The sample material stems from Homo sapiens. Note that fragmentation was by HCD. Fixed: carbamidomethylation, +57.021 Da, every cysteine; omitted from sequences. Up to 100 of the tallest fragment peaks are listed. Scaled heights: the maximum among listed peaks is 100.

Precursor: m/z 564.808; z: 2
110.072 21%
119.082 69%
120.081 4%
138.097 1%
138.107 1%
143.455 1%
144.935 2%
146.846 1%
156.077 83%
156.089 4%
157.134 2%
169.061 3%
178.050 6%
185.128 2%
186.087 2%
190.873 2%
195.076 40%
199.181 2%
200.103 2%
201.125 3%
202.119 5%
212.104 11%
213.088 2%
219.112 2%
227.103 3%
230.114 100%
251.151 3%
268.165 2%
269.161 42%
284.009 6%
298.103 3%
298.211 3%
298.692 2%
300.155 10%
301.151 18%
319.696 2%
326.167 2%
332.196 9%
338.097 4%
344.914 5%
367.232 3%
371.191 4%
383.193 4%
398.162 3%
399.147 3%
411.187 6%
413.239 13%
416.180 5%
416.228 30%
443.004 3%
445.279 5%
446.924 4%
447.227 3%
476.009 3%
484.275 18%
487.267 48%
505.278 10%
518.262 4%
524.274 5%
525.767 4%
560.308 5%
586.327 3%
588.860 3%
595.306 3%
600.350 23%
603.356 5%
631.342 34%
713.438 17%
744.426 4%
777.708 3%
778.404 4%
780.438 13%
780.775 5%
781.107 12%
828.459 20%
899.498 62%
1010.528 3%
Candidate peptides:
- TQADLLAFLH 99%
PTMs: none | Chemical formula: C52H81N13O15 | Calculated mass: 1127.5975 Da | Share of listed intensity explained: 63% | Backbone bonds with an ion: 8 of 9 | Source protein: Chondroitin sulfate N-acetylgalactosaminyltransferase 1 (CSGALNACT1, Q8TDX6) | Location: 116-125 | Precursor neutral mass: 1127.601 Da | Stretches of unproven order: T1-Q2
Fragment ions:
156.077	y1
269.161	y2
416.228	y3
487.267	y4
600.350	y5
713.438	y6
828.459	y7
899.498	y8
230.114	b2
301.151	b3
416.180	b4
251.151	y2-18
1010.528	y9-17
505.278	y9-18^2+
212.104	b2-18
213.088	b2-17
399.147	b4-17
202.119	a2
157.134	int. LA-28
185.128	int. LA
200.103	int. QA
219.112	int. AF
298.211	int. LLA
300.155	int. ADL
332.196	int. LAF
413.239	int. ADLL
445.279	int. LLAF
110.072	H immonium
120.081	F immonium